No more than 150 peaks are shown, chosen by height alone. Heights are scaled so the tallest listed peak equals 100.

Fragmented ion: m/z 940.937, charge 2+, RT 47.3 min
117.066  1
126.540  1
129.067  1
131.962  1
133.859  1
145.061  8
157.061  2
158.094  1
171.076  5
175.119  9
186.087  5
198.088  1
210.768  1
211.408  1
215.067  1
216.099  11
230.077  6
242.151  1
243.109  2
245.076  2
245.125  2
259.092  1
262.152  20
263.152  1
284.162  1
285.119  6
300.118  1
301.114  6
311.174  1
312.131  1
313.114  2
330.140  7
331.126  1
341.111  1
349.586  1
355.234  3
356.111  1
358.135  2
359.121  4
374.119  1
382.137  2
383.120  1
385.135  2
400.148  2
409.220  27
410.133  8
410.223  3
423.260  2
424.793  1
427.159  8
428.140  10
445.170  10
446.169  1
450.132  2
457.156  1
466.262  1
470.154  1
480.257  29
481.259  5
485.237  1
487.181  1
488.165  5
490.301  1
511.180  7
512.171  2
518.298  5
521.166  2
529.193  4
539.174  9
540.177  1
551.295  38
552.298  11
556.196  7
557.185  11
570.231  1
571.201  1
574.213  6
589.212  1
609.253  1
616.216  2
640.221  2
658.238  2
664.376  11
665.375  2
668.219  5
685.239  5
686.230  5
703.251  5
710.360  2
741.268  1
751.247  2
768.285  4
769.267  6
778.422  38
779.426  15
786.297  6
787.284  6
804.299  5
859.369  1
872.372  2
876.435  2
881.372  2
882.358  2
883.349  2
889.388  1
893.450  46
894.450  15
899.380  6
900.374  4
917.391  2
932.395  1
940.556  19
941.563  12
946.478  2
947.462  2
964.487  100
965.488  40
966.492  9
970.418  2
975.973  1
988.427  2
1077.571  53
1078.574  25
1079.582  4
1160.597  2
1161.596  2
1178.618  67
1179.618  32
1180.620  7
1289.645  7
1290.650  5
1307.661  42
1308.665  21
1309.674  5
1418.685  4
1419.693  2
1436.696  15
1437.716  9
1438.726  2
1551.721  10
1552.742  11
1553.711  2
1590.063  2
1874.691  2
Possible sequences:
1) SGANDEETLADNIAAFSR, probability 0.99
Chemical formula: C77H121N23O32; Calculated mass: 1879.8548 Da; Share of listed intensity explained: 82%; Residues whose order the peaks leave open: S1-G2
Annotation: y9 at 964.487 | y11 at 1178.618 | y10 at 1077.571 | y8 at 893.450 | y12 at 1307.661 | y9+i at 965.488 | y5 at 551.295 | y7 at 778.422 | y11+i at 1179.618 | y4 at 480.257 | y3 at 409.220 | y10+i at 1078.574 | y12+i at 1308.665 | y2 at 262.152 | y13 at 1436.696 | y7+i at 779.426 | y8+i at 894.450 | y6 at 664.376 | b3 at 216.099 | y5+i at 552.298 | b6-17 at 557.185 | y14 at 1551.721 | b5 at 445.170 | b5-17 at 428.140 | y9+2i at 966.492 | y1 at 175.119 | b2 at 145.061 | b5-18 at 427.159 | b6-18 at 556.196 | y12-18 at 1289.645 | b4 at 330.140 | y11+2i at 1180.620 | internal AND at 301.114 | internal ND at 230.077 | b9-18 at 899.380 | b8-18 at 786.297 | b8-17 at 787.284 | b6 at 574.213 | b7-17 at 686.230 | y12-18+i at 1290.650 | b8 at 804.299 | y4+i at 481.259 | internal NDEE at 488.165 | b7-18 at 685.239 | y12+2i at 1309.674 | internal AN at 186.087 | b7 at 703.251 | internal NDE at 359.121 | y10+2i at 1079.582 | y13-18 at 1418.685 | y3+i at 410.223 | y13-18+i at 1419.693 | b10-18 at 970.418 | internal DE at 245.076 | y6+i at 665.375 | y11-18 at 1160.597 | b10 at 988.427 | b4-17 at 313.114 | y2-17 at 245.125 | b9 at 917.391 | internal GAN at 243.109 | y11-18+i at 1161.596 | internal GAND at 358.135 | y9-18 at 946.478 | y9-17 at 947.462 | a9 at 889.388 | internal NDE-18 at 341.111 | internal EE at 259.092 | internal GA at 129.067 | internal DEE-18 at 356.111 | b5+i at 446.169 | b4-18 at 312.131 | internal DEE at 374.119 | a2 at 117.066 | b3-18 at 198.088 | y1-17 at 158.094

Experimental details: Derived from Homo sapiens. Protease for the digest: trypsin. Fragmentation was carried out by HCD.